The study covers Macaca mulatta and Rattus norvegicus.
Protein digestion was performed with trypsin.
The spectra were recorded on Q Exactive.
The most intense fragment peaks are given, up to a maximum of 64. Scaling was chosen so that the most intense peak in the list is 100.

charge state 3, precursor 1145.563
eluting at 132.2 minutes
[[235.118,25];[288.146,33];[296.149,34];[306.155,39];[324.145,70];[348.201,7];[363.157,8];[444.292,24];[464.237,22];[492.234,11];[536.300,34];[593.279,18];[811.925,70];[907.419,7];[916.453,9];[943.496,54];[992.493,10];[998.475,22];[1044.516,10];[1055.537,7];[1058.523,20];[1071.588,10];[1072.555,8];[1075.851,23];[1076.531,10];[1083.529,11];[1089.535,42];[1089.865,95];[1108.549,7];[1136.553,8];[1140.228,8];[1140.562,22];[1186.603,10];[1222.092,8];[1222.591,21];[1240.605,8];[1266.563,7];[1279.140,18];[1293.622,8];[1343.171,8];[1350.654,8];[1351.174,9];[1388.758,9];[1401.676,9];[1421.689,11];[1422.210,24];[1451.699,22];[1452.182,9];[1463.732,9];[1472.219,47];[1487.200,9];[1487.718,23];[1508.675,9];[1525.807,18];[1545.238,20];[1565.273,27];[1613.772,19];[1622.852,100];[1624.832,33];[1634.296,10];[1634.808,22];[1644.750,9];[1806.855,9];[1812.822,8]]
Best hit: APHWTSAQLTEASAHSHPPEIKDQGGAGEGLVR
Conf.: probable, 90%
Competing matches: -
Elemental formula: C148H228N46O49
Intensity explained: 67%
Backbone bonds with an ion: 14 of 32
Neutral mass: 3433.667 Da
Fragment annotation:
y4 444.292
y10 943.496
y11 +D 1058.523
y12 +K 1186.603
y15 +PEI 1525.807
y16 +P 1622.852
y16(2+) 811.925
y24(2+) 1222.092
y28(2+) 1421.689
y29(2+) +T 1472.219
y30(2+) +W 1565.273
y31(3+) +H 1089.535
b3 +APH 306.155
b4 +W 492.234
b5 +T 593.279
b9 992.493
b11 +TE 1222.591
b12 +A 1293.622
b14 +SA 1451.699
b17 +HSH 1812.822
y29-NH3(2+) 1463.732
b3-H2O 288.146
b10-NH3 1076.531
b29-H2O(2+) 1487.200
b29-NH3(2+) 1487.718
a4 464.237
internal-PH 235.118
internal-HW-CO 296.149
internal-HW 324.145
y31(3+) iso1 1089.865